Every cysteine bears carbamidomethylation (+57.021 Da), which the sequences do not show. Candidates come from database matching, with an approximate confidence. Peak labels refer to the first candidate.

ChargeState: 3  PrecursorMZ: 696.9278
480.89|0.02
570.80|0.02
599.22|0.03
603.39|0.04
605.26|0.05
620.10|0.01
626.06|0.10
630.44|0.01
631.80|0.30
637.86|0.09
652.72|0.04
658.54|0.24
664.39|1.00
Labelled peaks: no assignments
ID: unassigned
Measured neutral mass: 2087.762 Da

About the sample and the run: The sample originates from Mus musculus. The sample: run type: fraction series; material: testis; extract: phosphopeptides, SCX-IMAC enrichment; fraction: 11. The enzyme used for digestion was trypsin. Setup: LTQ Orbitrap, CID. Expect fragment mass errors of up to 0.5 m/z.